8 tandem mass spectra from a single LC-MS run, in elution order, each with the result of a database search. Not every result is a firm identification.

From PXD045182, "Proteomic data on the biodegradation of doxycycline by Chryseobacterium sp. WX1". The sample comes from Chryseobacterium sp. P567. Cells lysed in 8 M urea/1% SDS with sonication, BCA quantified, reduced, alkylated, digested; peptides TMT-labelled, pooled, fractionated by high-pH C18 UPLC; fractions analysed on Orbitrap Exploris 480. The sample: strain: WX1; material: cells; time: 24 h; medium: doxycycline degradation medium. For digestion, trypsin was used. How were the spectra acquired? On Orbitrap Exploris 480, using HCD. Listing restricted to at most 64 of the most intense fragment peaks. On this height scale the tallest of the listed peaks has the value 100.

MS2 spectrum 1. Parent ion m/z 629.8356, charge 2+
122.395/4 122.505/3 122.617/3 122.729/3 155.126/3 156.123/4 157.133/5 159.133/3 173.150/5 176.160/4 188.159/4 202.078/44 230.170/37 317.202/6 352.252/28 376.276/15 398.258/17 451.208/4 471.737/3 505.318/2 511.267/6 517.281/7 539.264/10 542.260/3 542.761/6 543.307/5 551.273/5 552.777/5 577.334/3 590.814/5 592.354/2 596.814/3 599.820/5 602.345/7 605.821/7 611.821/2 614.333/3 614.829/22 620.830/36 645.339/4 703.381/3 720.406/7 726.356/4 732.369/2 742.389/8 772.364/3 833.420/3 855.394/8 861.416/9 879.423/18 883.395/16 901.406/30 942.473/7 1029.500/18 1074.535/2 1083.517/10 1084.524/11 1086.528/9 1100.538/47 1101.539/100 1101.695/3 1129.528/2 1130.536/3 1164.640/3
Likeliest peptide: [+229.1629]-SAEQSEK[+229.1629] plus a sodium ion in place of a proton (+21.982 Da), site not determined
Reliability: 0.55
Runners-up: another sequence or form 0.45
Marked peaks:
y1	376.276
y3	614.333
y4	742.389
y6	942.473
y6++	471.737
b1	317.202
b3	517.281
b4	645.339
b5	732.369
b6	883.395
precursor-H2O++	620.830
cleaved tag	230.170

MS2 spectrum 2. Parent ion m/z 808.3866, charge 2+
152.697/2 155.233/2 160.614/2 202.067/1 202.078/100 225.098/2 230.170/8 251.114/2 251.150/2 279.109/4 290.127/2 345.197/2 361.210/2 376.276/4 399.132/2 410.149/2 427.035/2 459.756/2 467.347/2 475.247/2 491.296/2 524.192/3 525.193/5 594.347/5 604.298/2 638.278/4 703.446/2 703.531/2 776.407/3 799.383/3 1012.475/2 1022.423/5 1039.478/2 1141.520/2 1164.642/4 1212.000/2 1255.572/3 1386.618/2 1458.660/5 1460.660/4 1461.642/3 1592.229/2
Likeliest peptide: [+229.1629]-MNESESDSMK[+229.1629]
Reliability: 0.65
Runners-up: another sequence or form 0.35
Marked peaks:
y1	376.276
y3	594.347
y7	1012.475
y8	1141.520
y9	1255.572
b1	361.210
b2	475.247
b3	604.298
b7	1022.423
precursor-H2O++	799.383
cleaved tag	230.170

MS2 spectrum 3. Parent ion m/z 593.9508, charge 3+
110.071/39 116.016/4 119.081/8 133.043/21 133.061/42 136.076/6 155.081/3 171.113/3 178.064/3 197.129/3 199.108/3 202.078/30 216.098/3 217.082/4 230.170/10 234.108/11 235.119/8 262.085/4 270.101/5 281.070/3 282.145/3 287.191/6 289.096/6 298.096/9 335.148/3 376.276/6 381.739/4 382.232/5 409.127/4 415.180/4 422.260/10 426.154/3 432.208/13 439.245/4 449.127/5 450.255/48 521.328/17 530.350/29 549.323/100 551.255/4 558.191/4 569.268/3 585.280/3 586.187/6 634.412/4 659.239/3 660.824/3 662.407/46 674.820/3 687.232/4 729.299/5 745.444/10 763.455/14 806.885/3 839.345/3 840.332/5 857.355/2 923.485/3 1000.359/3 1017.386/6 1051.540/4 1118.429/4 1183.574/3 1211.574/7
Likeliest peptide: [+229.1629]-GYVLTC[+57.0215]QC[+57.0215]HPTTN
Reliability: 0.99
Formula: C72[13C]4H119N20[15N]O24S2
Calculated monoisotopic mass: 1778.8283 Da
Error: +1.3 ppm
Intensity explained: 80%
Specificity: one end was not made by the enzyme
Marked peaks:
y1	133.061
y2	234.108
y4	432.208
y5	569.268
y6	729.299
y7	857.355
y8	1017.386
y9	1118.429
b1	287.191
b2	450.255
b3	549.323
b4	662.407
b5	763.455
b6	923.485
b7	1051.540
b8	1211.574
b9++	674.820
y2-H2O	216.098
y2-NH3	217.082
y4-NH3	415.180
y5-H2O	551.255
y7-H2O	839.345
y7-NH3	840.332
y8-NH3	1000.359
b5-H2O	745.444
a2	422.260
a3	521.328
a4	634.412
a8	1183.574
internal PT-CO	171.113
internal PT	199.108
internal HP	235.119
internal TC[+57.0215]	262.085
internal C[+57.0215]H-CO	270.101
internal C[+57.0215]Q	289.096
internal C[+57.0215]H	298.096
internal QC[+57.0215]H	426.154
internal C[+57.0215]QC[+57.0215]	449.127
internal C[+57.0215]QC[+57.0215]H	586.187
Imm-H	110.071
Imm-C(cam)	133.043
Imm-Y	136.076
cleaved tag	230.170

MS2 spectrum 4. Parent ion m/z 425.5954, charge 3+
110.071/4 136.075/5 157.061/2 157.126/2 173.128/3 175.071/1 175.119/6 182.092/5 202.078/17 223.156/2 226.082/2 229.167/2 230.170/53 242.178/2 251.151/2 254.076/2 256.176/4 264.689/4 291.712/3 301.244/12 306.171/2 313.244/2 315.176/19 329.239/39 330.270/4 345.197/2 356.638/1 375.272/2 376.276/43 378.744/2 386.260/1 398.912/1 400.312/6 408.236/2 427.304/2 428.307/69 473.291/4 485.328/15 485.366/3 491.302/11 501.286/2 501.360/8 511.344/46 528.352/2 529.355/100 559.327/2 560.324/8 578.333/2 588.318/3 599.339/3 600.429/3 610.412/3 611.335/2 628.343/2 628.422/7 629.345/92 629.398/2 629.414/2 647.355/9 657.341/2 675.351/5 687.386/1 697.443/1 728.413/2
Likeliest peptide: [+229.1629]-VVTVS[-18.0106]SDK[+229.1629]
Reliability: 0.70
Runners-up: [+229.1629]-VVTVSS[-18.0106]DK[+229.1629] 0.15
Localization is not certain.
Marked peaks (first sequence):
y1	376.276
y2	491.302
y3	578.333
y4	647.355
b1	329.239
b2	428.307
b3	529.355
b4	628.422
b5	697.443
y2-H2O	473.291
y3-H2O	560.324
y4-H2O	629.345
y4-H2O++	315.176
y5-H2O	728.413
b3-H2O	511.344
b4-H2O	610.412
a1	301.244
a2	400.312
a3	501.360
a4	600.429
internal S[-18.0106]S	157.061
cleaved tag	230.170

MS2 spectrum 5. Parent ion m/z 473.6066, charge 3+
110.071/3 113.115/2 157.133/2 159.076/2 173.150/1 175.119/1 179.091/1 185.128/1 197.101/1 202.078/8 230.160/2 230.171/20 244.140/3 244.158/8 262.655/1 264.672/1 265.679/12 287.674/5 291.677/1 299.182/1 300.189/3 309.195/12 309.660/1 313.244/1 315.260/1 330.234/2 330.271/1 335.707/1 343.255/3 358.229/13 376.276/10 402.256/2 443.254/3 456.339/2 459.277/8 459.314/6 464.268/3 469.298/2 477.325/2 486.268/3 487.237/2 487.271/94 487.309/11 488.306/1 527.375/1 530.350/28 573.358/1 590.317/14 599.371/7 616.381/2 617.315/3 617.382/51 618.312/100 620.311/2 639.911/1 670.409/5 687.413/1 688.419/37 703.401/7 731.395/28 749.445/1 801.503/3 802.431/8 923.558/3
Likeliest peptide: [+229.1629]-QEMIASAT[-18.0106]K[+229.1629]
Reliability: 0.85
Runners-up: another sequence or form 0.15
Formula: C56[13C]8H109N13[15N]2O18S
Calculated monoisotopic mass: 1417.8005 Da
Error: -1.8 ppm
Intensity explained: 84%
Marked peaks:
y1	376.276
y2	459.314
y2++	230.160
y3	530.350
y3++	265.679
y4	617.382
y4++	309.195
y5	688.419
y6	801.503
b1	358.229
b2	487.271
b3	618.312
b4	731.395
b5	802.431
y4-H2O	599.371
y4-H2O++	300.189
y5-H2O	670.409
y5-H2O++	335.707
a1	330.234
a2	459.277
a3	590.317
a4	703.401
internal IA-CO	157.133
internal AS	159.076
internal IA	185.128
cleaved tag	230.171

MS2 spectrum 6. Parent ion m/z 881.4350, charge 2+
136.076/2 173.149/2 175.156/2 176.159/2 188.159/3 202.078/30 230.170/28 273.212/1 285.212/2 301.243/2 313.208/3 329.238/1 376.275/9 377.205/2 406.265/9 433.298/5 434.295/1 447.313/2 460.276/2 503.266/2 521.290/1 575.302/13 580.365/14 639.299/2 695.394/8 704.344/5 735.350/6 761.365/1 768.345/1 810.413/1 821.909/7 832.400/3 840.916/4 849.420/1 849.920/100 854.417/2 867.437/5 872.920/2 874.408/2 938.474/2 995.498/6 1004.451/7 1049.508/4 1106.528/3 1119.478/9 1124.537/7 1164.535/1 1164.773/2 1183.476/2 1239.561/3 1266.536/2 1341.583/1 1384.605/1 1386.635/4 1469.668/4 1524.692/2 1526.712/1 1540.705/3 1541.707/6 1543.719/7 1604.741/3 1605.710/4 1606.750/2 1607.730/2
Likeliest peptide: [+229.1629]-MFEEGAGDDFGK[+229.1629] selected as M+1
Reliability: 0.99
Formula: C72[13C]8H119N15[15N]2O25S
Calculated monoisotopic mass: 1759.8493 Da
Intensity explained: 24%
Marked peaks:
y1	376.275
y2	433.298
y3	580.365
y4	695.394
y5	810.413
y6	867.437
y7	938.474
y8	995.498
y9	1124.537
y6-H2O	849.420
y9-H2O	1106.528
cleaved tag	230.170

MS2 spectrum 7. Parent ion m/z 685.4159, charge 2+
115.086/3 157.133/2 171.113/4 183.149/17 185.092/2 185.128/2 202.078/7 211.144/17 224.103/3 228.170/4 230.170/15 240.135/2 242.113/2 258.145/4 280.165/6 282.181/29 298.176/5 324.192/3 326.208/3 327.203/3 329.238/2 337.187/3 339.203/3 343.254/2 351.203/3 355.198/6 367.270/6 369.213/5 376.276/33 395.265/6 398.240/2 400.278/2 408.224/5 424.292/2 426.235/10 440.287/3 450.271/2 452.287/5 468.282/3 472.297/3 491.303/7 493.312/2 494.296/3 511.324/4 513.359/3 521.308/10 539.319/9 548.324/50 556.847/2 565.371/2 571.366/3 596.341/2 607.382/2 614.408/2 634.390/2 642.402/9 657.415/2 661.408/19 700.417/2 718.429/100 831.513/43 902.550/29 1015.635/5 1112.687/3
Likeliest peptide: LGSPLAIGIGDK[+229.1629]
Reliability: 0.99
Formula: C59[13C]4H109N14[15N]O18
Calculated monoisotopic mass: 1368.8180 Da
Error: -0.5 ppm
Intensity explained: 84%
Marked peaks:
y1	376.276
y2	491.303
y3	548.324
y4	661.408
y5	718.429
y6	831.513
y7	902.550
y8	1015.635
y9	1112.687
y9++	556.847
b2	171.113
b3	258.145
b4	355.198
b5	468.282
b6	539.319
y5-H2O	700.417
b3-H2O	240.135
b4-H2O	337.187
b5-H2O	450.271
b6-H2O	521.308
b7-H2O	634.390
a4	327.203
a5	440.287
a6	511.324
internal LA-CO	157.133
internal PL-CO	183.149
internal SP	185.092
internal LA	185.128
internal PL	211.144
internal GSP-H2O	224.103
internal GSP	242.113
internal SPL-H2O	280.165
internal PLA	282.181
internal SPL	298.176
internal SPLA	369.213
internal PLAI	395.265
internal PLAIG	452.287
internal PLAIGI	565.371
cleaved tag	230.170

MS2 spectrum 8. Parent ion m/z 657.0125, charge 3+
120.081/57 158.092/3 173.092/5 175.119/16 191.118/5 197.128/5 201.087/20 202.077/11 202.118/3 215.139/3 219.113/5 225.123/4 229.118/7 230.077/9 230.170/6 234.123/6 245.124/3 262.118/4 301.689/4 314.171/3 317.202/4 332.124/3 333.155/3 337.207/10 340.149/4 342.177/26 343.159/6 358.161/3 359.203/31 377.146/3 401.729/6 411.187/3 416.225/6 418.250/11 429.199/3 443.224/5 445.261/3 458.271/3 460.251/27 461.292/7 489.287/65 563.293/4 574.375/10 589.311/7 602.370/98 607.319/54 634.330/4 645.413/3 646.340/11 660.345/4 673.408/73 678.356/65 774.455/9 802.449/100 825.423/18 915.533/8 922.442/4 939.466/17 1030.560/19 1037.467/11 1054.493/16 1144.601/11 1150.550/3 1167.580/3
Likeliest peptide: [+229.1629]-STAIAELDNFAFTPSR
Reliability: 0.99
Formula: C85[13C]4H138N21[15N]O28
Calculated monoisotopic mass: 1968.0155 Da
Error: +0.1 ppm
Intensity explained: 91%
Specificity: one end was not made by the enzyme
Marked peaks:
y1	175.119
y3	359.203
y4	460.251
y5	607.319
y6	678.356
y7	825.423
y8	939.466
y9	1054.493
y10	1167.580
b1	317.202
b2	418.250
b3	489.287
b4	602.370
b5	673.408
b6	802.449
b7	915.533
b8	1030.560
b9	1144.601
y1-NH3	158.092
y2-NH3	245.124
y3-NH3	342.177
y4-NH3	443.224
y5-H2O	589.311
y6-H2O	660.345
y8-NH3	922.442
y9-NH3	1037.467
y10-NH3	1150.550
a3	461.292
a4	574.375
a5	645.413
a6	774.455
internal TA	173.092
internal FA-CO	191.118
internal AE	201.087
internal FA	219.113
internal LD	229.118
internal DN	230.077
internal NF-CO	234.123
internal NF	262.118
internal IAE	314.171
internal NFA	333.155
internal ELD-H2O	340.149
internal LDN	343.159
internal ELD	358.161
internal DNF	377.146
internal AELD	429.199
Imm-F	120.081
cleaved tag	230.170